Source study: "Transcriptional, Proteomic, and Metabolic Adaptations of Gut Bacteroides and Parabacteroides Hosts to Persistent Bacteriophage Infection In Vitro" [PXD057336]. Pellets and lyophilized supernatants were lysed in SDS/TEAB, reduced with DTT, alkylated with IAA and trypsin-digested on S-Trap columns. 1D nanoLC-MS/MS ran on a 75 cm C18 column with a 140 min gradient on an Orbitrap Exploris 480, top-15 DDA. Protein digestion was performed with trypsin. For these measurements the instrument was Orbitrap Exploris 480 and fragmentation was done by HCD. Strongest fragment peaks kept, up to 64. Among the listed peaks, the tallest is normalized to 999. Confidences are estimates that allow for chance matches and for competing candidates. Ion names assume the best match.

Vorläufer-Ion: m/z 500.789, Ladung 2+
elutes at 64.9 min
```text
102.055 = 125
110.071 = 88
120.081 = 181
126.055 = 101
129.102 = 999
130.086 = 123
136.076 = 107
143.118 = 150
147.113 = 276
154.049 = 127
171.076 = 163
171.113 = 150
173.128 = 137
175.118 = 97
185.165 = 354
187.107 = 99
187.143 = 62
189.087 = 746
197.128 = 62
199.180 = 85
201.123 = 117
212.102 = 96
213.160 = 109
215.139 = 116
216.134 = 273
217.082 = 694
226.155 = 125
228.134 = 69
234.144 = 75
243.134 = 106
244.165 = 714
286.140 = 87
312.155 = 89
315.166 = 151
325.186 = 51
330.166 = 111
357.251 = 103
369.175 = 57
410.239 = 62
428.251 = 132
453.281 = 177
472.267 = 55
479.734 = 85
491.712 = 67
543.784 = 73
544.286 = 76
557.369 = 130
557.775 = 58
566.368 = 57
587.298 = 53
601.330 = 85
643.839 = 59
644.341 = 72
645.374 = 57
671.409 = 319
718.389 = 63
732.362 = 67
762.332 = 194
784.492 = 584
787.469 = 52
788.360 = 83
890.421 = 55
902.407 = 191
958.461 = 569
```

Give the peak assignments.
y1 +K 147.113 | y2 +P 244.165 | y3 +L 357.251 | y5 +SL 557.369 | y6 +N 671.409 | y7 +L 784.492 | b2 +SE 217.082 | b3 +L 330.166 | y1-H2O 129.102 | y1-NH3 130.086 | y2-H2O 226.155 | b3-H2O 312.155 | a2 189.087 | internal-LNS 315.166 | internal-LNSL 428.251 | E immonium 102.055

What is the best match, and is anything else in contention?
SELNSLLPK, very high, 99%

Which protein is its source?
Fibrobacter succinogene major domain protein (HMPREF2531_01033, A0A139LR65, Bacteroides intestinalis), residues 498 to 506 (not unique: other genes encoding it, 2).

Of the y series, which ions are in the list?
y1, y2, y3, y5, y6 and y7.

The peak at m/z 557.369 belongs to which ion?
You are looking at y5 at m/z 557.369, which corresponds to the last 5 residues (SLLPK), charge 1+.